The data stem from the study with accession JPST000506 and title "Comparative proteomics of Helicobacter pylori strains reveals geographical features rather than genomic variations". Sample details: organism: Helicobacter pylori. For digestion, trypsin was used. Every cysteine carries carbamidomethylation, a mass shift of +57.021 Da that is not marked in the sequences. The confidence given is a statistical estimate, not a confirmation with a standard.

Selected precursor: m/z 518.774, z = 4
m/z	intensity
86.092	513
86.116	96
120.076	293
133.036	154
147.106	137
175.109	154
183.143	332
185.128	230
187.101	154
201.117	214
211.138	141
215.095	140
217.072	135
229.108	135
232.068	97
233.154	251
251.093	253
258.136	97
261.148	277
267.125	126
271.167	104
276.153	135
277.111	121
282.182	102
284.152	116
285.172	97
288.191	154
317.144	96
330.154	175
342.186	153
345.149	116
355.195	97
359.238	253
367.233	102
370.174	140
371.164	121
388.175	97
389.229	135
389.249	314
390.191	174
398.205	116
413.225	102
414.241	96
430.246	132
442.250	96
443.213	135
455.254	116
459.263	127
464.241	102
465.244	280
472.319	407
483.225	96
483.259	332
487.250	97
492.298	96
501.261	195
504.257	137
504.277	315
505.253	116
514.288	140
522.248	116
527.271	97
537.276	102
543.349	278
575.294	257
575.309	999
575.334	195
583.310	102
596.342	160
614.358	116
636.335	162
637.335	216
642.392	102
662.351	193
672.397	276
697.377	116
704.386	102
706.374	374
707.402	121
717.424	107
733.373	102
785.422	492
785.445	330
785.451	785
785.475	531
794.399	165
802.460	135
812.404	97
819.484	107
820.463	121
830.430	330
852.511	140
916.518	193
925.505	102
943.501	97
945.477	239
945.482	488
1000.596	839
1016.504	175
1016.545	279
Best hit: LATQSITDLLACPIADTIR - high
Elemental formula: C89H154N24O30S
Monoisotopic mass: 2071.0983 Da
Matched intensity: 28%
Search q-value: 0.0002
Organism: Helicobacter pylori
Neutral mass: 2071.067 Da
Peak labels:
* 185.128 = b2
* 282.182 = internal-PIA
* 317.144 = internal-TQS
* 389.249 = y3
* 414.241 = b4
* 464.241 = y8-H2O^2
* 483.259 = b5-H2O
* 487.250 = y4-NH3
* 501.261 = b5
* 504.277 = y4
* 514.288 = precursor-H2O^4
* 575.309 = y5
* 596.342 = b6-H2O
* 614.358 = b6
* 697.377 = b7-H2O
* 785.451 = y7
* 812.404 = b8-H2O
* 830.430 = b8
* 925.505 = b9-H2O
* 943.501 = b9
* 945.482 = y8
* 1016.504 = y9